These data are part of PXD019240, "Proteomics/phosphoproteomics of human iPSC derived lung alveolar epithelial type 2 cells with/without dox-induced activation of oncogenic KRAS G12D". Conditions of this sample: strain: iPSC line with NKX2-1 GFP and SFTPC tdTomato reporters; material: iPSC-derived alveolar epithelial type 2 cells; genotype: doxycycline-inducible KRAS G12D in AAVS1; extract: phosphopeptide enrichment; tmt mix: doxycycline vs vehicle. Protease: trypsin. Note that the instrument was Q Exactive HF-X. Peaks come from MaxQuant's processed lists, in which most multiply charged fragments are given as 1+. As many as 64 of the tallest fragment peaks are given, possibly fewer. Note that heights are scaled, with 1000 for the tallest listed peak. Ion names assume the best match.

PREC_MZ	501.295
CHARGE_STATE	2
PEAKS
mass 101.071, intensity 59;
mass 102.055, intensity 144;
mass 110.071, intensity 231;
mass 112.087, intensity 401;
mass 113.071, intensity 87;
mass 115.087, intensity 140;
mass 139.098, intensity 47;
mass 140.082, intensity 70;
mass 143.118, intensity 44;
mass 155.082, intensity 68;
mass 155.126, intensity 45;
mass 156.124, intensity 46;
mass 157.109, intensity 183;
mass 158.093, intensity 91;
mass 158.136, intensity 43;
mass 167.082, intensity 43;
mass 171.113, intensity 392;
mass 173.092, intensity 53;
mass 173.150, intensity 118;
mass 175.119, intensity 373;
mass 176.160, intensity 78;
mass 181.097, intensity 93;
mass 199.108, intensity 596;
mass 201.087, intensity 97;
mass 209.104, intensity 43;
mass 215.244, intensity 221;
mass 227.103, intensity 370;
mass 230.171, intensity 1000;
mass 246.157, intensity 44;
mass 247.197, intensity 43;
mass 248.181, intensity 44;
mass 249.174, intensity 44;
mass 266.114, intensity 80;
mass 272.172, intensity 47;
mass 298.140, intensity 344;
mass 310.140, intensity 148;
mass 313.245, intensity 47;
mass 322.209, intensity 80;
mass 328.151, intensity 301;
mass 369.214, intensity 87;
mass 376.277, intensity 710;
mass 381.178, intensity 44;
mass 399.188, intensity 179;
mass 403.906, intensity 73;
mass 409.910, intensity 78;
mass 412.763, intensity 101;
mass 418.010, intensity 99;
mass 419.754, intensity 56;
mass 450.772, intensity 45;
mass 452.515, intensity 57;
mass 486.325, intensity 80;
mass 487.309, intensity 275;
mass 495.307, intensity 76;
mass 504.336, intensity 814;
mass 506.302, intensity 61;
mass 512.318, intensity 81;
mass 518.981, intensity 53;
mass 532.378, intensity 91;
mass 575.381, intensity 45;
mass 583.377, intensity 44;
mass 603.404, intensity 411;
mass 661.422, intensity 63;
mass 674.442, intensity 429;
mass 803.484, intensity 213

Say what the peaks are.
Q immonium 101.071, E immonium 102.055, a2 171.113, int(EA-CO) 173.092, b2-H2O 181.097, b2 199.108, int(EA) 201.087, int(PE) 227.103, intact tag 230.171, int(PEA) 298.140, b3-H2O 310.140, b3 328.151, y1 376.277, b4-H2O 381.178, b4 399.188, y6 2+ 450.772, y2-H2O 486.325, y2-NH3 487.309, y2 504.336, y3 603.404, y4 674.442, y5 803.484

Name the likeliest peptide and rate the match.
TPEAVQK(tmt)
Probability: 99%
Could also be: none

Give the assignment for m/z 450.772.
That peak, m/z 450.772, is y6 2+: the last 6 residues (PEAVQK), charge 2+.